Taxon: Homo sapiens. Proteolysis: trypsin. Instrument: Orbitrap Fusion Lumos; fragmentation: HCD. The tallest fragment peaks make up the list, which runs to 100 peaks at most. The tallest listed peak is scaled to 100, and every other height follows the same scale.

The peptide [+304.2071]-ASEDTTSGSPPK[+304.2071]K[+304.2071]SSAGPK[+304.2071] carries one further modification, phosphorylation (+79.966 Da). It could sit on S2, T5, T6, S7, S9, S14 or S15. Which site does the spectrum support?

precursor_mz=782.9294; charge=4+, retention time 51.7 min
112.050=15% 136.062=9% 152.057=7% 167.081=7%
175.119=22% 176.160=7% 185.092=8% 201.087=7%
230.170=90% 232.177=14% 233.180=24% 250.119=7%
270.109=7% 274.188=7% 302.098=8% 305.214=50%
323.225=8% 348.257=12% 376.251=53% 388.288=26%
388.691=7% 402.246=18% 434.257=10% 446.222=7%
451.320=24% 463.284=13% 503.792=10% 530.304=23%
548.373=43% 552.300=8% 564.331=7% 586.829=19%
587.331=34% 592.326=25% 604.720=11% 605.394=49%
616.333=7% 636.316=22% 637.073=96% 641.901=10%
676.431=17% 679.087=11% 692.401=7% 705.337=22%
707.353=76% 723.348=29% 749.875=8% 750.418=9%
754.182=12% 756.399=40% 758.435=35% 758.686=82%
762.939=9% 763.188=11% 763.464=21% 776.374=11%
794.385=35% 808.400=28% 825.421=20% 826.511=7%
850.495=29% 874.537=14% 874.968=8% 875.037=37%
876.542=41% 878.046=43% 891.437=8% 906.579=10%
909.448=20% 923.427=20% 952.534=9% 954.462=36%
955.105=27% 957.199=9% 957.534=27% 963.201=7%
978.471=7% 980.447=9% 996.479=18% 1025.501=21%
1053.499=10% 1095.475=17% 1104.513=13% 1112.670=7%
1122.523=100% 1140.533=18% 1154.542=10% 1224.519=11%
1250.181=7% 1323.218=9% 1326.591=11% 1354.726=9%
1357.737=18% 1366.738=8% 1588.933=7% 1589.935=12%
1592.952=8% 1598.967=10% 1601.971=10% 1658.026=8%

Judged by b7 at 996.479 and b8 at 1053.499, the fit is to S9 and not to S7. Compatible with b6 at 909.448, b7 at 996.479 and b8 at 1053.499: S9. Not compatible: T6. With the modification on S9 there is a fit to b5 at 808.400, b6 at 909.448 and b7 at 996.479; with it on T5 there is not. S9 bears the modification, and the peptide is [+304.2071]-ASEDTTSGS[+79.9663]PPK[+304.2071]K[+304.2071]SSAGPK[+304.2071].

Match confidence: 0.99
Assignments:
  305.21 cleaved tag
  348.26 a1
  376.25 b1
  451.32 y1
  463.28 b2
  548.37 y2
  564.33 a3
  592.33 b3
  604.72 y9+++
  605.39 y3
  637.07 y10+++
  641.90 y7++
  676.43 y4
  707.35 b4
  758.44 precursor-H3PO4++++
  758.69 precursor-H3PO4++++ isotope
  763.46 y5
  808.40 b5
  850.50 y6
  874.97 b12-H3PO4++
  891.44 b6-H2O
  906.58 y9++
  909.45 b6
  955.11 y10++
  978.47 b7-H2O
  996.48 b7
  1025.50 a8
  1053.50 b8
  1122.52 b9-H3PO4